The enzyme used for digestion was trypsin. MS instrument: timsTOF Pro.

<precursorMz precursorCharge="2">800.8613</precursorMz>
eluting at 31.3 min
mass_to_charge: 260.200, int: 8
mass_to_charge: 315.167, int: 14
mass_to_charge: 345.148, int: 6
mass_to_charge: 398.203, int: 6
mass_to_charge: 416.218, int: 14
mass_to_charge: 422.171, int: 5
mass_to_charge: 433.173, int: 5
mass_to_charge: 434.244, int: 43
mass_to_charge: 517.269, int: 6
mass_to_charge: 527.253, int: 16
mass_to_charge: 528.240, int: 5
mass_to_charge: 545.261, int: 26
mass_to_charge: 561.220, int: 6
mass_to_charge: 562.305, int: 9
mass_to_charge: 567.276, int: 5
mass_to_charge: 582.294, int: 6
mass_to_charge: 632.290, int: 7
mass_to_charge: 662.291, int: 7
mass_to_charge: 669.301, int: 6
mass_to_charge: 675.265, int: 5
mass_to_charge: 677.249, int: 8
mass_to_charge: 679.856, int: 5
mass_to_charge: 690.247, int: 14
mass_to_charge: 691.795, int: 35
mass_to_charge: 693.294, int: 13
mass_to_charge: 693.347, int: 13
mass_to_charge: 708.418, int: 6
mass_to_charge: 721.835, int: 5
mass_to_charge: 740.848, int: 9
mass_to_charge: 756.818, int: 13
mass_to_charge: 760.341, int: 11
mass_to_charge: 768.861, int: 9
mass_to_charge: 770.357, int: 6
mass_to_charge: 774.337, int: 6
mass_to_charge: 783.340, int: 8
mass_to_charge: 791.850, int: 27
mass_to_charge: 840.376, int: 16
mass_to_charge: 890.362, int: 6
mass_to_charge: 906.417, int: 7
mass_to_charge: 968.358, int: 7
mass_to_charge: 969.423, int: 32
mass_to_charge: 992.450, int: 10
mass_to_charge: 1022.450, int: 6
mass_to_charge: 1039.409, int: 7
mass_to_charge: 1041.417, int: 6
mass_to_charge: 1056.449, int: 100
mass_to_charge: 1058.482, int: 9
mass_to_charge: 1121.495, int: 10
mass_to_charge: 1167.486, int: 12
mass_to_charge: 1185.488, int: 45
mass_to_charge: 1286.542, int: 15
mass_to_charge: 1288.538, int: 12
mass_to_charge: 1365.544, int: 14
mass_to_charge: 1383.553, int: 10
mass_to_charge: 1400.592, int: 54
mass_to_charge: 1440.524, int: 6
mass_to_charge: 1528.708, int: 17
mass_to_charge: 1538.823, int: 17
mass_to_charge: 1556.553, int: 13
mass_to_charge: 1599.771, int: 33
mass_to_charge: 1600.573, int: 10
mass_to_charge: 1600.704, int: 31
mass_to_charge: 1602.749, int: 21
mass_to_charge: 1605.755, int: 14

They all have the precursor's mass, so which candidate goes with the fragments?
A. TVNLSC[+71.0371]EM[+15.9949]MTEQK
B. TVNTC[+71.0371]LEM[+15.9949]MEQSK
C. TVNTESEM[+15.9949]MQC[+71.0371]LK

Option C. b and y ions matched in the spectrum: 4 for A, 5 for B and 16 for C.

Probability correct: 98%
Assignments:
m/z 260.20: y2
m/z 315.17: b3
m/z 398.20: b4-H2O
m/z 416.22: b4
m/z 434.24: y3
m/z 527.25: b5-H2O
m/z 528.24: b5-NH3
m/z 545.26: b5
m/z 562.31: y4
m/z 632.29: b6
m/z 691.80: y11-H2O++
m/z 693.35: y5
m/z 768.86: parent-CH4SO++
m/z 791.85: parent-H2O++
m/z 840.38: y6
m/z 890.36: b8-H2O
m/z 969.42: y7
m/z 992.45: y8-CH4SO
m/z 1039.41: b9
m/z 1056.45: y8
m/z 1121.50: y9-CH4SO
m/z 1167.49: b10
m/z 1185.49: y9
m/z 1286.54: y10
m/z 1383.55: y11-NH3
m/z 1400.59: y11
m/z 1600.70: parent